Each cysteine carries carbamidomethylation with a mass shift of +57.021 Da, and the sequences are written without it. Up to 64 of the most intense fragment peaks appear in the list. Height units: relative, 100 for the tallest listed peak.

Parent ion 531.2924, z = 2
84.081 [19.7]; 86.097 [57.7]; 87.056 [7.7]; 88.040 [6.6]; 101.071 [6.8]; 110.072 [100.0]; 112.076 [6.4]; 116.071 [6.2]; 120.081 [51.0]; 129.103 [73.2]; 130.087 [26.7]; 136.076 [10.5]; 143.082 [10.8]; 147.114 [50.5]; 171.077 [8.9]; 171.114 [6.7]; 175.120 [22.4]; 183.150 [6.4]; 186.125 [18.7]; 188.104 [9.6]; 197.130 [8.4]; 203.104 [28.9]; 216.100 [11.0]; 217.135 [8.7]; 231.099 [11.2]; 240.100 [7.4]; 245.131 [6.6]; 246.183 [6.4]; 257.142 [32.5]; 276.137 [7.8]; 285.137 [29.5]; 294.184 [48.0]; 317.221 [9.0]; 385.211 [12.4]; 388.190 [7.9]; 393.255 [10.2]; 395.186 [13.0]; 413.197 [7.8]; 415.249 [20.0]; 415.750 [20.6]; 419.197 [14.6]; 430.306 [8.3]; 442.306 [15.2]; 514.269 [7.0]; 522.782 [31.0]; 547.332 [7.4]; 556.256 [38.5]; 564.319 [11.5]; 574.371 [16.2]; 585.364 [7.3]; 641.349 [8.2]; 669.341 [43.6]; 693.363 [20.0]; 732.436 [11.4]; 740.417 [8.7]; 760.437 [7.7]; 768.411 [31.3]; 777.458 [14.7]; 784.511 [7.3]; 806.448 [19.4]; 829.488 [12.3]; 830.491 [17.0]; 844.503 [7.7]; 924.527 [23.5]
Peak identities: 84.08 -> imm. K-NH3 | 86.10 -> imm. L/I | 101.07 -> imm. Q | 110.07 -> imm. H | 120.08 -> imm. F | 129.10 -> y1-H2O+ | 130.09 -> y1-NH3+ | 147.11 -> y1+ | 257.14 -> a2+ | 276.14 -> internal FQ | 285.14 -> b2+ | 294.18 -> y2+ | 385.21 -> internal QE[Methyl]L | 393.26 -> y3+ | 395.19 -> b3-H2O+ | 413.20 -> b3+ | 419.20 -> internal FQE[Methyl] | 522.78 -> precursor-NH3++ | 556.26 -> b4+ | 641.35 -> a5+ | 669.34 -> b5+ | 740.42 -> a6+ | 760.44 -> y6-NH3+ | 768.41 -> b6+ | 777.46 -> y6+ | 924.53 -> y7+
Call: HFQE[Methyl]LVFK (90%)
Modified residues: methylation on E4; Elemental formula: C52H76N12O12; Calculated monoisotopic mass: 1060.5706 Da; Bonds covered: 7 of 7; Residues the ladder does not order: none

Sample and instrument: Source species: Prevotella intermedia ATCC 25611 = DSM 20706. The sample: strain: ATCC 25611; medium: brain-heart infusion and tryptic soy broth with hemin, vitamin K and cysteine; time: 24 h growth. Enzyme: trypsin. The mass spectrometer used for acquisition was Orbitrap Fusion Lumos.